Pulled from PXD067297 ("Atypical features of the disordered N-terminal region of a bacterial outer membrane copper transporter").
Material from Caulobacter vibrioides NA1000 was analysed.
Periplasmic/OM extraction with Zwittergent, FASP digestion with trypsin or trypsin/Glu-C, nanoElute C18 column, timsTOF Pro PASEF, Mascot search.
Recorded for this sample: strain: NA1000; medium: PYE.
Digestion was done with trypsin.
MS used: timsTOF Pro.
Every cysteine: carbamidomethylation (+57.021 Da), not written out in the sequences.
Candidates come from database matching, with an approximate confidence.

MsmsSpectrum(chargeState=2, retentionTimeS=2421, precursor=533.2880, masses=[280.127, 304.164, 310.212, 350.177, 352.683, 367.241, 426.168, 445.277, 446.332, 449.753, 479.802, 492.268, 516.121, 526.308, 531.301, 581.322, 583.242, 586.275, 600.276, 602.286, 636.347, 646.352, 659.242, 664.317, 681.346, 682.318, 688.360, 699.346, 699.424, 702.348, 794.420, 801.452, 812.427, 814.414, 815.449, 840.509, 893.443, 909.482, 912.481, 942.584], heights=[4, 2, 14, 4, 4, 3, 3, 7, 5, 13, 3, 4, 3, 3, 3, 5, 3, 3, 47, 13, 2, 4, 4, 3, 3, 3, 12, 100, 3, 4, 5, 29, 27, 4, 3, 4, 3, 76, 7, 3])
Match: GVPLVYFDR
Estimated confidence: 0.99
Modified residues: none; Calculated mass: 1064.5655 Da; Mass error: -3.8 ppm; Bond coverage: 4 of 8; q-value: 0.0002; From protein: PurR-family transcriptional regulator (CCNA_00609, A0A0H3C549); Protein positions: 149-157; Precursor neutral mass: 1064.561 Da; Order not shown by the fragments: G1-V2, Y6-R9
Fragment ions: 600.276 (y4) | 699.346 (y5) | 350.177 (y5 2+) | 812.427 (y6) | 909.482 (y7) | 367.241 (b4) | 583.242 (y4-NH3) | 681.346 (y5-H2O) | 682.318 (y5-NH3) | 794.420 (y6-H2O) | 310.212 (internal VPL) | 426.168 (internal YFD)